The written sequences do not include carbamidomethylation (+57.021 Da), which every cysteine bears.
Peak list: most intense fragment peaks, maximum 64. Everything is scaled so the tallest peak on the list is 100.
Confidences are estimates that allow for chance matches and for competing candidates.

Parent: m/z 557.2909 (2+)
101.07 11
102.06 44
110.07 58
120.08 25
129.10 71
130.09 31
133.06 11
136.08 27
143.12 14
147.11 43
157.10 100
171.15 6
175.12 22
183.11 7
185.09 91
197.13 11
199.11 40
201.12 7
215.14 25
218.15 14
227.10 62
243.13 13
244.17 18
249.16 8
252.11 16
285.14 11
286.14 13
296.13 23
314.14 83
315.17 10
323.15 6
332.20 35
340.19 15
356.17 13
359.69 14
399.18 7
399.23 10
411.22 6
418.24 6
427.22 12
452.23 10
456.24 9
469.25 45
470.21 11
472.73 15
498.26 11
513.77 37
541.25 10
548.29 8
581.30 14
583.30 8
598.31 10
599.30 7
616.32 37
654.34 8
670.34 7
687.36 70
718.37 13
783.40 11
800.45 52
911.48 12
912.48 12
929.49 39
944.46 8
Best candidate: SPELAFHNAK
Probability correct: 99%
Alternative assignments: n/a
Modified residues: none
Molecular formula: C50H76N14O15
Cleavages seen: 9 of 9
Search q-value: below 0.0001
Protein: Mitochondrial 54S ribosomal protein YmL27 (MRPL27, Q5AHY8)
Protein positions: 115-124
Protein's organism: Candida albicans
Matched peaks: 102.06 is imm E, 110.07 is imm H, 120.08 is imm F, 129.10 is y1-H2O, 130.09 is y1-NH3, 147.11 is y1, 157.10 is a2, 185.09 is b2, 199.11 is internal-PE-CO, 201.12 is y2-NH3, 215.14 is internal-EL-CO, 218.15 is y2, 227.10 is internal-PE, 243.13 is internal-EL, 252.11 is internal-HN, 285.14 is internal-FH, 286.14 is a3, 296.13 is b3-H2O, 314.14 is b3, 315.17 is y3-NH3, 323.15 is internal-HNA, 332.20 is y3, 340.19 is internal-PEL, 356.17 is internal-AFH, 399.18 is internal-FHN, 399.23 is a4, 411.22 is internal-PELA, 427.22 is b4, 452.23 is y4-NH3, 456.24 is y8-H2O++, 469.25 is y4, 470.21 is internal-AFHN, 498.26 is b5, 513.77 is y9++, 548.29 is p-H2O++, 616.32 is y5, 670.34 is y6-NH3, 687.36 is y6, 800.45 is y7, 911.48 is y8-H2O, 912.48 is y8-H2O iso1, 929.49 is y8

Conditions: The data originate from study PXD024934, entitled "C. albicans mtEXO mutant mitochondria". The sample analysed here came from Candida albicans. Digestion protease: trypsin. Instrument used: LTQ Orbitrap Elite. Fragmentation used: HCD.